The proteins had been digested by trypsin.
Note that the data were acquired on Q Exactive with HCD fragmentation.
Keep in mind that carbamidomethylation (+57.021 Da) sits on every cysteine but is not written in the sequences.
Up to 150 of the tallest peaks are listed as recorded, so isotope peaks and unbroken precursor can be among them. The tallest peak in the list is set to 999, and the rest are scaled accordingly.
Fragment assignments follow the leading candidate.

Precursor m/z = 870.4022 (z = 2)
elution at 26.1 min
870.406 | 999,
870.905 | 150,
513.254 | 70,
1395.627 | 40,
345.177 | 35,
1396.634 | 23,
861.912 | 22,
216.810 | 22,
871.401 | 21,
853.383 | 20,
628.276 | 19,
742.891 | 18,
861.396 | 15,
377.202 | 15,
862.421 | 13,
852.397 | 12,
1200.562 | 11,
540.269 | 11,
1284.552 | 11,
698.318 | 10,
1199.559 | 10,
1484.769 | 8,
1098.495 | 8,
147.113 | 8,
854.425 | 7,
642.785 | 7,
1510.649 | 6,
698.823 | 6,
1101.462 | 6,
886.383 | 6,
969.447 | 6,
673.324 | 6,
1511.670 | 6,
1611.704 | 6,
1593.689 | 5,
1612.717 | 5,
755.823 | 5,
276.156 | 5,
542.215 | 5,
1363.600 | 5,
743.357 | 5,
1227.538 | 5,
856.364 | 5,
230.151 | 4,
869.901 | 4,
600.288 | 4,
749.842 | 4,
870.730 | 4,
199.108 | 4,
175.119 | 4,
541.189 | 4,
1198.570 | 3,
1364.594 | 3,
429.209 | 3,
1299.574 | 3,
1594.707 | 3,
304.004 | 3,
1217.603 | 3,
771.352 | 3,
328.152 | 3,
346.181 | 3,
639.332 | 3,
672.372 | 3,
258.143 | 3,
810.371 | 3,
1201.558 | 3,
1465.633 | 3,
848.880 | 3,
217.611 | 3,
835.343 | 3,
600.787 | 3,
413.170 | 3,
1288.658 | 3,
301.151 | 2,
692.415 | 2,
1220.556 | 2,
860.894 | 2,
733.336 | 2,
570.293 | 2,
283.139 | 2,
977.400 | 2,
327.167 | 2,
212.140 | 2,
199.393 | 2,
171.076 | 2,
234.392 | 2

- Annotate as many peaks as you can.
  [(870.406, "parent(2+)"), (870.905, "parent(2+) iso1"), (1395.627, "y12"), (345.177, "b3"), (1396.634, "y12 iso1"), (871.401, "parent(2+) iso2"), (861.396, "parent-H2O(2+)"), (377.202, "y3"), (540.269, "y4"), (698.318, "y12(2+)"), (1098.495, "y9"), (147.113, "y1"), (854.425, "y7"), (1510.649, "y13"), (698.823, "y12(2+) iso1"), (1101.462, "b10"), (886.383, "b8"), (969.447, "y8"), (1611.704, "y14"), (1593.689, "b14"), (1612.717, "y14 iso1"), (755.823, "y13(2+)"), (276.156, "y2"), (1363.600, "b12"), (743.357, "a7"), (1227.538, "y10"), (230.151, "b2"), (1364.594, "b12 iso1"), (771.352, "b7"), (328.152, "b3-NH3"), (346.181, "b3 iso1"), (639.332, "y5"), (258.143, "y2-H2O"), (327.167, "b3-H2O"), (212.140, "b2-H2O")]

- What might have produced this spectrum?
  KTDPAEEDTNVYTEK
Reliability: very strong

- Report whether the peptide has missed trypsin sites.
  The chain stayed uncut after K1, which makes 1.

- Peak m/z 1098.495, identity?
  The signal at m/z 1098.495 corresponds to y9, namely the last 9 residues (EDTNVYTEK), charge 1+.

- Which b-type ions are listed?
  b2, b3, b7, b8, b10, b12 and b14.

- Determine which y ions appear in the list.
  y1, y2, y3, y4, y5, y7, y8, y9, y10, y12, y13 and y14.